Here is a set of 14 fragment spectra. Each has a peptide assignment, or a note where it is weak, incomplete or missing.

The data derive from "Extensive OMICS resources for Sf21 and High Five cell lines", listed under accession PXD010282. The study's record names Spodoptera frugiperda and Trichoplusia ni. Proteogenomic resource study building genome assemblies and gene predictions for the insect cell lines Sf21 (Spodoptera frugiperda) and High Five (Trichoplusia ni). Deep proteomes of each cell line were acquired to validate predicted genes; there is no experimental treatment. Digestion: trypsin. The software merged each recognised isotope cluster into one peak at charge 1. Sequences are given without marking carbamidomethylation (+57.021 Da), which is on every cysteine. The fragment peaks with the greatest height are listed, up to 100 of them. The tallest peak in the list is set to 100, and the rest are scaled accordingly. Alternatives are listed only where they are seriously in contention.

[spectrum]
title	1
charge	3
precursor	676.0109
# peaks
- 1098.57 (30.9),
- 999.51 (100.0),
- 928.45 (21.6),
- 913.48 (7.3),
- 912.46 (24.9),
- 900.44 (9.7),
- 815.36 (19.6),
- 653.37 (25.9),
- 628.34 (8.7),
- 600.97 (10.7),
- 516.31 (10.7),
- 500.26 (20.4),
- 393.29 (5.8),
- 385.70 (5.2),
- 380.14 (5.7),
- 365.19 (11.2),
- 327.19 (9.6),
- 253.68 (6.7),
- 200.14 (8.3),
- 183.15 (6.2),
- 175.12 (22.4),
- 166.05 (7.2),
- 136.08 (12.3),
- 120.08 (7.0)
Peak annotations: y1 +R (175.12); y4 +VIE (516.31); y5 +H (653.37); y5^2 (327.19); y8 +GAM (912.46); y9 +S (999.51); y9^2 (500.26); y10 +V (1098.57); b3 +NLH (365.19); b7 (815.36); b8 +L (928.45); a2 (200.14); int DTY (380.14); imm Y (136.08)
Hits:
1) NLHADTYLVSGAMHVIER	90%
Precursor error: +0.3 ppm | Share of listed intensity explained: 81% | Protein's organism: Trichoplusia ni | Stretches of unproven order: N1-H3, A4-Y7, G11-M13, V15-E17

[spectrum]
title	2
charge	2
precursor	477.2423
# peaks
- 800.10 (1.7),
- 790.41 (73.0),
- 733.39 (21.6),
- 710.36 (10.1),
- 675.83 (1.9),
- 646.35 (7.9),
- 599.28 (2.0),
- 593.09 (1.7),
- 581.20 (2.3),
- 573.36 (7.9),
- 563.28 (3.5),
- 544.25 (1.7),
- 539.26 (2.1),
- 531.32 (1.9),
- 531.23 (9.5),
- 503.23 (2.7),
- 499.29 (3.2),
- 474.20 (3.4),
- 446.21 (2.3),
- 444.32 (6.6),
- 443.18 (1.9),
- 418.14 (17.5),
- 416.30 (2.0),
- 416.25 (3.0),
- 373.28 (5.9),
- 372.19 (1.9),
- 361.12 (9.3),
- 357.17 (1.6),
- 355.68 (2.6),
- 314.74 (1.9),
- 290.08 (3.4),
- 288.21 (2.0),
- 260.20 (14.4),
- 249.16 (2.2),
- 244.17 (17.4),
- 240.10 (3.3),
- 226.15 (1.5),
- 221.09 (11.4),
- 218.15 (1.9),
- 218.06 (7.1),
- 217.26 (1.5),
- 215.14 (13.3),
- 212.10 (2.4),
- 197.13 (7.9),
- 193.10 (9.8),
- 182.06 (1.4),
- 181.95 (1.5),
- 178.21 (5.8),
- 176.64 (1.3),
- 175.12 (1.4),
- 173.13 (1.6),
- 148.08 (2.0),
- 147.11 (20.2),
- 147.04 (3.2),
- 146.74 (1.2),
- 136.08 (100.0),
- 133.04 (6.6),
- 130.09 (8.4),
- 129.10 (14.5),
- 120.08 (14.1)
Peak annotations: y1 +K (147.11); y2 +L (260.20); y3 +I (373.28); y4 +A (444.32); y5 +E (573.36); y6 +C (733.39); y7 +G (790.41); b2 +YG (221.09); b5 +CEA (581.20); y1-H2O (129.10); y1-NH3 (130.09); a2 (193.10); int GC (218.06); int CE (290.08); int CEA (361.12); int GCEA (418.14); int CEAI (474.20); imm C(cam) (133.04); imm Y (136.08)
Hits:
1) YGCEAILK	99%
Precursor error: +1.3 ppm | Share of listed intensity explained: 69% | Stretches of unproven order: none

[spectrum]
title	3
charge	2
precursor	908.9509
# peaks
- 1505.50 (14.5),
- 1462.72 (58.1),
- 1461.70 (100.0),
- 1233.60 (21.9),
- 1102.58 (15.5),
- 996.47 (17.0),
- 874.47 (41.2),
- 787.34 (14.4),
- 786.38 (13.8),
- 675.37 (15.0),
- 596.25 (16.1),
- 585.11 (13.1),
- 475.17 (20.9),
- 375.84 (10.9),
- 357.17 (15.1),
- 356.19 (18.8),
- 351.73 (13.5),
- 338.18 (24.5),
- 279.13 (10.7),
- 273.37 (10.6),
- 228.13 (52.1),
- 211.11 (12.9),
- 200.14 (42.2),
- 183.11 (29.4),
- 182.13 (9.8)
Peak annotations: y7 (675.37); y9 +AQ (874.47); y11 +DL (1102.58); y12 +M (1233.60); y14 +PM (1461.70); b2 +QV (228.13); b3 +Q (356.19); b2-NH3 (211.11); b3-H2O (338.18); b9-H2O (996.47); a2 (200.14); int PMMD (475.17)
Hits:
1) QVQPMMDLAQVAEAASK	90%
Precursor error: +0.7 ppm | Share of listed intensity explained: 62% | Protein's organism: Trichoplusia ni | Stretches of unproven order: Q1-V2, P4-M5, D7-L8, A9-Q10, V11-K17

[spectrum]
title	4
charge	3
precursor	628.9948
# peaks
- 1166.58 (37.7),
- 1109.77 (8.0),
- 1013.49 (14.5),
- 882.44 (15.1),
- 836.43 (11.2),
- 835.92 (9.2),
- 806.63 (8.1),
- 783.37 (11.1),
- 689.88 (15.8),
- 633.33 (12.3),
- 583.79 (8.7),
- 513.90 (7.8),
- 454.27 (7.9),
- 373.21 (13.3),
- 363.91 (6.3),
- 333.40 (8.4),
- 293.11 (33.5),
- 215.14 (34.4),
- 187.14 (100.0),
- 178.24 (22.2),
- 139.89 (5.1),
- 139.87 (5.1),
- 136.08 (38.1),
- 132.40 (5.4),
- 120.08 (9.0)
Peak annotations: y3 +PEK (373.21); y7 (783.37); y8 +V (882.44); y11 +GNI (1166.58); y11^2 (583.79); y12^2 +V (633.33); y13^2 +L (689.88); y15^2 +YE (835.92); b2 +TI (215.14); a2 (187.14); int YE (293.11); imm Y (136.08)
Hits:
1) TIYELVGNIVHDGTPEK	90%
Precursor error: -0.2 ppm | Share of listed intensity explained: 73% | Stretches of unproven order: T1-I2, Y3-E4, G7-I9, H11-T14, P15-K17

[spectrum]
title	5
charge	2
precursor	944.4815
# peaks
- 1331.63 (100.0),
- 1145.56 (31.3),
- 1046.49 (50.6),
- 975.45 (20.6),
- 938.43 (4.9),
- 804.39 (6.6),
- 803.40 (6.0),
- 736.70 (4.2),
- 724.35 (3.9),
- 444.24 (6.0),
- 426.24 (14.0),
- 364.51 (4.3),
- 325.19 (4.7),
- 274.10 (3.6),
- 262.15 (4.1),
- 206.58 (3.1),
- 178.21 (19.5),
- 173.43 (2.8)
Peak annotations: y2 +SR (262.15); y7 (803.40); y9 +GD (975.45); y10 +A (1046.49); y11 +V (1145.56); y12 +W (1331.63); b4 (444.24); b3-H2O (325.19); b4-H2O (426.24)
Hits:
1) ITQTIWVAGDLNNAESR	90%
Precursor error: -0.1 ppm | Share of listed intensity explained: 82% | Protein's organism: Trichoplusia ni | Stretches of unproven order: I1-T4, G9-D10, L11-E15, S16-R17

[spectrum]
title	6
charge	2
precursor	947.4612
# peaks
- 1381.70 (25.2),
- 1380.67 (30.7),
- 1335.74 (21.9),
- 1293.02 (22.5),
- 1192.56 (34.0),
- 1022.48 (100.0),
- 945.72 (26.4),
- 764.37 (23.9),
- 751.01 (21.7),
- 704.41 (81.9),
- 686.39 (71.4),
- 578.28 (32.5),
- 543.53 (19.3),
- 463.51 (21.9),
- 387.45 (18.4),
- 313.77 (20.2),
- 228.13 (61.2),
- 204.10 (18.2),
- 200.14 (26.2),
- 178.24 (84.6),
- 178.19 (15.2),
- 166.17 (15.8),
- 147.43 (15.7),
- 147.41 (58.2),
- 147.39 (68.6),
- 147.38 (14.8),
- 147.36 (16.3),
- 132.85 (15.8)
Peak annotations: y5 (578.28); y7 +SV (764.37); y10 +GNS (1022.48); y12 +GI (1192.56); y14 +TS (1380.67); b2 +NL (228.13); a2 (200.14)
Hits:
1) NLGQTTSGIGNSSVNESTK	90%
Precursor error: +0.2 ppm | Share of listed intensity explained: 31% | Protein's organism: Trichoplusia ni | Stretches of unproven order: N1-L2, G3-T5, T6-S7, G8-I9, G10-S12, S13-V14, N15-K19

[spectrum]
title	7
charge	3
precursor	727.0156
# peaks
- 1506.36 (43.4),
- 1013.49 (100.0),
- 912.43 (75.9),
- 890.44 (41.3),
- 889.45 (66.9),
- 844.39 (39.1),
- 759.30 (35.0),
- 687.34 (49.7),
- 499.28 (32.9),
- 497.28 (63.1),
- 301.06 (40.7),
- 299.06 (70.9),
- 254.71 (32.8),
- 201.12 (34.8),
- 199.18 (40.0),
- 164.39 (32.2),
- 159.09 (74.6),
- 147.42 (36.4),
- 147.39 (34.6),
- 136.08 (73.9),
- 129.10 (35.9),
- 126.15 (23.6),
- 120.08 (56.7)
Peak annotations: y5 (497.28); y8 +WDN (912.43); y9 +T (1013.49); a2 (199.18); imm Y (136.08); imm W (159.09)
Hits:
1) LIPSMNSM[Oxidation]LYTWDNPAGPR	35%
2) LIPSM[Oxidation]NSMLYTWDNPAGPR	25%
Positional isomers that this scan does not fully resolve.

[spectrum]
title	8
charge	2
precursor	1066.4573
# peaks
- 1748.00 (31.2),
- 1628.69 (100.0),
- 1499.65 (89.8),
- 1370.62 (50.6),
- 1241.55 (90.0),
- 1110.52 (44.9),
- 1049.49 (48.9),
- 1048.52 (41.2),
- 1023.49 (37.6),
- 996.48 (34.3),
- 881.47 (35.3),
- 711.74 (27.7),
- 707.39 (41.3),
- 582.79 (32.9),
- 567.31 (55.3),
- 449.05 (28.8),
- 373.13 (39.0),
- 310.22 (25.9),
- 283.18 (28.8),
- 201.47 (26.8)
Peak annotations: y6 (707.39); y9 +SSD (996.48); y10 +N (1110.52); y11 +M (1241.55); y12 +E (1370.62); y13 +E (1499.65); y14 +E (1628.69); b4-H2O (373.13)
Hits:
1) SDTSLEEEMNSSDSGYRPK	90%
Precursor error: -0.5 ppm | Share of listed intensity explained: 54% | Protein's organism: Trichoplusia ni | Stretches of unproven order: S1-L5, S11-D13, S14-K19

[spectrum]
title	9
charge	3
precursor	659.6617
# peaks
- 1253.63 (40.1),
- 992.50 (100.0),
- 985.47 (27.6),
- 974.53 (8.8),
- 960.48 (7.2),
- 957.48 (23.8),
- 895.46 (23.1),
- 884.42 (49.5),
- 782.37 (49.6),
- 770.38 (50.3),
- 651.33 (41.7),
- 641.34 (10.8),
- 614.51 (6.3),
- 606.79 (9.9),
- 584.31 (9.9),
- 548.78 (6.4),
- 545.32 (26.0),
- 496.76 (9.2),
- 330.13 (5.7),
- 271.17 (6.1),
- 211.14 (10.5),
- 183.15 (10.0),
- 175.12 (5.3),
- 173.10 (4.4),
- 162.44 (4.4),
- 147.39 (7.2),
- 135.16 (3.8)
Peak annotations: y7 (651.33); y8 +M (782.37); y9 +L (895.46); y10 +P (992.50); y10^2 (496.76); b6 (584.31); b7 +G (641.34); b8 +E (770.38); b9 +N (884.42); b10 +T (985.47); int PL-CO (183.15); int PL (211.14)
Hits:
1) ALRGDAGENTPLMGTGTTSK	90%
Precursor error: -0.0 ppm | Share of listed intensity explained: 70% | Protein's organism: Trichoplusia ni | Stretches of unproven order: A1-A6, G14-K20

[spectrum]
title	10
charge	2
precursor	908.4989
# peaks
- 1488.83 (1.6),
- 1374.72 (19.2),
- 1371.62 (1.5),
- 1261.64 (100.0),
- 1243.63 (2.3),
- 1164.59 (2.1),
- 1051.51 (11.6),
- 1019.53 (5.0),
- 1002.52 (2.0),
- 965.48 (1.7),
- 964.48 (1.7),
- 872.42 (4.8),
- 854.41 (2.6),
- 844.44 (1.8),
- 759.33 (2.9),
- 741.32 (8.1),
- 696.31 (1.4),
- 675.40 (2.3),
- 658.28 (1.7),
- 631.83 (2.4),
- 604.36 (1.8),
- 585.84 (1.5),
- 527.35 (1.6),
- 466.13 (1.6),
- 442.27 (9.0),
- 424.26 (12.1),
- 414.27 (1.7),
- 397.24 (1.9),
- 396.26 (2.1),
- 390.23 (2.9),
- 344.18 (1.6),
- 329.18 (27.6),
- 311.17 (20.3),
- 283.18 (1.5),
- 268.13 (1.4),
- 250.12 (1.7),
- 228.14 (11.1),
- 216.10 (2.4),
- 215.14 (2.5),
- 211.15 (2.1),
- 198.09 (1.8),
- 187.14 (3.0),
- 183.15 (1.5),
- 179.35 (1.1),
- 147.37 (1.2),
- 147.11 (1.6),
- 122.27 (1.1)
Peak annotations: y1 +K (147.11); y4 +SGV (390.23); y6 +TI (604.36); y7 +A (675.40); y9 +CE (964.48); y10 +S (1051.51); y11 +L (1164.59); y12 +P (1261.64); y13 +L (1374.72); b2 +LN (228.14); b3 +T (329.18); b4 +I (442.27); y12-H2O (1243.63); b3-H2O (311.17); b4-H2O (424.26); a4 (414.27); int LP-CO (183.15); int TI-CO (187.14); int NT-H2O (198.09); int LP (211.15); int TI (215.14); int NT (216.10); y9 M+1 (965.48)
Hits:
1) LNTILPLSCEATISGVK	99%
Precursor error: +1.1 ppm | Share of listed intensity explained: 82% | Stretches of unproven order: L1-N2, C9-E10, T12-I13, S14-V16

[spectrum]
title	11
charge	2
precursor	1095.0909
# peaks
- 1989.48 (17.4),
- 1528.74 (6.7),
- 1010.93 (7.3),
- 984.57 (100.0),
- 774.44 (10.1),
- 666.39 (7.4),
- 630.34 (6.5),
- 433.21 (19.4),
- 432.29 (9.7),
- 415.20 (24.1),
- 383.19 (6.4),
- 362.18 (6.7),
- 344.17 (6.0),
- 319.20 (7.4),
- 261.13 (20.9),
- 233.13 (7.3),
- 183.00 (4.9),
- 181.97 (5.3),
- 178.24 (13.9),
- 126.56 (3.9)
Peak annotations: y3 +ATK (319.20); y4 +I (432.29); y8 (774.44); y10 +PI (984.57); b2 +M[Oxidation]I (261.13); b3 +T (362.18); b4 +A (433.21); b3-H2O (344.17); b4-H2O (415.20); a2 (233.13); int PIGD (383.19)
Hits:
1) M[Oxidation]ITAITEQTTVPIGDAVIATK	90%
Precursor error: +0.5 ppm | Share of listed intensity explained: 75% | Protein's organism: Trichoplusia ni | Stretches of unproven order: M1-I2, I5-V11, P12-I13, G14-V17, A19-K21

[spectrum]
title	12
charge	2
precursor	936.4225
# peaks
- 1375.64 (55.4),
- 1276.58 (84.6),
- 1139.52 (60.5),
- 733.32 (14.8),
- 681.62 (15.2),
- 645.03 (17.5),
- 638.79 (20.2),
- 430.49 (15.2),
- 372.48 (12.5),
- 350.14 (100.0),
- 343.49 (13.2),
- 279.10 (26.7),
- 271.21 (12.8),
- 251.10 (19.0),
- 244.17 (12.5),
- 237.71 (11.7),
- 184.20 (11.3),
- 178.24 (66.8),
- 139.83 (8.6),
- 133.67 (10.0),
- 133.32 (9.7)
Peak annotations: y9 (1139.52); y10 +H (1276.58); y10^2 (638.79); y11 +V (1375.64); b2 +DY (279.10); b3 +A (350.14); b6 +FVH (733.32); a2 (251.10)
Hits:
1) DYAFVHFEDRDCAVK	90%
Precursor error: -0.2 ppm | Share of listed intensity explained: 64% | Stretches of unproven order: D1-Y2, F7-K15

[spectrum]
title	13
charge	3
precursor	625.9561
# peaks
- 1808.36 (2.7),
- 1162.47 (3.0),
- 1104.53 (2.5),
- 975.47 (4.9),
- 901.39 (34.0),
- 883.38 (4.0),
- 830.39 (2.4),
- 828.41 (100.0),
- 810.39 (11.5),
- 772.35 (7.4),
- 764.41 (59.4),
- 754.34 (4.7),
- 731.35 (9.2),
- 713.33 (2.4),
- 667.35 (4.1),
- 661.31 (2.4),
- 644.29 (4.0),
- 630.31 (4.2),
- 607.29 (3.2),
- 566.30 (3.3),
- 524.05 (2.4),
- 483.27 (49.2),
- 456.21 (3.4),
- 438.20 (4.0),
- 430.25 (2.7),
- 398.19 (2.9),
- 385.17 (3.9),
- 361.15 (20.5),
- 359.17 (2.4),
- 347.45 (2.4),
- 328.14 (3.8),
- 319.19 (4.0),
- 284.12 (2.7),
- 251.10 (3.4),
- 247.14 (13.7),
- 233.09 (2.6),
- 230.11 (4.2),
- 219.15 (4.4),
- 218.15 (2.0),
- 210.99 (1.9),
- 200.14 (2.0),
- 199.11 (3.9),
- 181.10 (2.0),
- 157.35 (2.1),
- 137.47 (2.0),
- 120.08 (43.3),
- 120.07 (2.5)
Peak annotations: y5 (483.27); y6 +M[Oxidation] (630.31); y7 +T (731.35); y8 +P (828.41); y9 +F (975.47); y10 +E (1104.53); b3 +APD (284.12); b4 +T (385.17); b5 +A (456.21); b7 +ST (644.29); b8 +Q (772.35); b9 +E (901.39); y6-CH4SO (566.30); y7-CH4SO (667.35); y8-CH4SO (764.41); y8-H2O (810.39); b5-H2O (438.20); b8-H2O (754.34); b9-H2O (883.38); int PT-H2O (181.10); int PT (199.11); int TQ (230.11); imm F (120.08)
Hits:
1) APDTASTQEFPTM[Oxidation]PGGPR	99%
Precursor error: -0.2 ppm | Share of listed intensity explained: 80% | Stretches of unproven order: A1-D3, S6-T7, P14-R18

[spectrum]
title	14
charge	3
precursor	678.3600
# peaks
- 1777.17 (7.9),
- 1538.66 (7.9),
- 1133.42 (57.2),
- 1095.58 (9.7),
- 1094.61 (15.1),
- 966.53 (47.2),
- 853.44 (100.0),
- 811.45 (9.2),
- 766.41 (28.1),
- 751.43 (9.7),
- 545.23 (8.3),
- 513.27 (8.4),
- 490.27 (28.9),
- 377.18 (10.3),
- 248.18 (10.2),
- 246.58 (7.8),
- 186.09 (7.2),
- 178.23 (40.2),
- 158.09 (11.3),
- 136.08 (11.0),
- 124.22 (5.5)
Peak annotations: y3 +SDR (377.18); y4 +L (490.27); y6 +YI (766.41); y7 +S (853.44); y8 +I (966.53); y9 +Q (1094.61); b2 +NA (186.09); a2 (158.09); int PTNTV (513.27); imm Y (136.08)
Hits:
1) NAPTNTVLQQISYILSDR	90%
Precursor error: -0.4 ppm | Share of listed intensity explained: 61% | Protein's organism: Trichoplusia ni | Stretches of unproven order: N1-A2, P3-Q9, Y13-I14, S16-R18